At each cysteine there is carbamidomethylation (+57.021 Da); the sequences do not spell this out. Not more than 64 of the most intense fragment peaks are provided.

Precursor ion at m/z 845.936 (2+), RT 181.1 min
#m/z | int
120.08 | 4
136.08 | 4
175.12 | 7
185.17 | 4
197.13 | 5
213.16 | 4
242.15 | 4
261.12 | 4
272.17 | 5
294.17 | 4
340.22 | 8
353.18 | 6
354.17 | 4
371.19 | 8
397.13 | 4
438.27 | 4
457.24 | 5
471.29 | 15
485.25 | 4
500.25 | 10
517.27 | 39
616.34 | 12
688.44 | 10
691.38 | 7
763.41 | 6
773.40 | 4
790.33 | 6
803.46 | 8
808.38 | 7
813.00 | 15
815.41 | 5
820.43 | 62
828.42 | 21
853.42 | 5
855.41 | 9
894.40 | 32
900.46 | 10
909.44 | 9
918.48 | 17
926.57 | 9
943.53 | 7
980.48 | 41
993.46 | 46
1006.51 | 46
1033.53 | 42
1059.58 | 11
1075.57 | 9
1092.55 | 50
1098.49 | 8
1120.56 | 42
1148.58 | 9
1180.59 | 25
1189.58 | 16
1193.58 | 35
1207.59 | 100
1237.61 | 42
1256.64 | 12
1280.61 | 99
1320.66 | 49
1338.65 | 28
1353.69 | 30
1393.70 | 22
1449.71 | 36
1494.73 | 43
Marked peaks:
175.12  y1 +R
517.27  y5
616.34  y6 +V
763.41  y7 +F
820.43  y8 +G
1006.51  y9 +W
1120.56  y10 +N
1207.59  y11 +S
1320.66  y12 +I
1449.71  y13 +E
242.15  b2 +QL
371.19  b3 +E
1189.58  y11-H2O
353.18  b3-H2O
354.17  b3-NH3
853.42  b7-H2O
120.08  immonium F
Matches: {"QLEISNWGFVPASSR": 0.99}
Modified residues: none
Molecular formula: C76H115N21O23
Calculated mass: 1689.8475 Da
Bonds covered: 10 of 14
Observed mass: 1689.857 Da

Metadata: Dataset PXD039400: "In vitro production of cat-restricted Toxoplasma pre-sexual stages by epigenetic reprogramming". Species in the dataset: Homo sapiens and Toxoplasma gondii RH. Sample details: strain: RH AP2XII-1 mAID / AP2XI-2 mAID; material: infected human foreskin fibroblast cells; genotype: AP2XII-1 and AP2XI-2 conditional double knockdown (auxin-inducible degron); treatment: indole-3-acetic acid (AP2 depletion); time: 48 h; medium: DMEM with 10% fetal bovine serum. Protein cleavage by trypsin. Recorded on Q Exactive HF.